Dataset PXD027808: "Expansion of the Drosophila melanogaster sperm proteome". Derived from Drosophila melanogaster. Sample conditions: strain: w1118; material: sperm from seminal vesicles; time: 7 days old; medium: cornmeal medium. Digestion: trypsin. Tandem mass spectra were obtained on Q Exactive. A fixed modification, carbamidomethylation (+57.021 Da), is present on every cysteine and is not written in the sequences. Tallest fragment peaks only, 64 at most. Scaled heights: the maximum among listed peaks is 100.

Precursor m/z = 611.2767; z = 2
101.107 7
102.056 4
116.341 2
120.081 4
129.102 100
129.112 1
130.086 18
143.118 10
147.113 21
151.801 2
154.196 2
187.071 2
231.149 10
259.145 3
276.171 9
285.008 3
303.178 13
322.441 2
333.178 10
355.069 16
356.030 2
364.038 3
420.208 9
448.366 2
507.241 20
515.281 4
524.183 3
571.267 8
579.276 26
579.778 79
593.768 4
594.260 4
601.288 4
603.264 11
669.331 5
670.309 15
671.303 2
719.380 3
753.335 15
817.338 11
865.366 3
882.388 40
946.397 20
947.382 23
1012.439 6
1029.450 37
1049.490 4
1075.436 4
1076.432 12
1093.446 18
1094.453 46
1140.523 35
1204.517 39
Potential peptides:
* KFEM[+15.9949]YSSGEK: 0.99
Modified residues: oxidation on M4; Molecular formula: C53H80N12O19S; Monoisotopic mass: 1220.5383 Da; Bonds covered: 9 of 9; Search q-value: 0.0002; Neutral mass: 1220.539 Da; Order not fixed by the main ion series: none
Labelled peaks: 101.107 -> a1, 102.056 -> immonium E, 120.081 -> immonium F, 129.102 -> y1-18, 130.086 -> y1-17, 147.113 -> y1, 259.145 -> b2-17, 276.171 -> b2, 333.178 -> y3, 420.208 -> y4, 507.241 -> y5, 579.276 -> prec-64(2+), 670.309 -> y6, 753.335 -> y7-64, 817.338 -> y7, 882.388 -> y8-64, 946.397 -> b8, 1029.450 -> y9-64, 1075.436 -> b9, 1076.432 -> y9-17, 1093.446 -> y9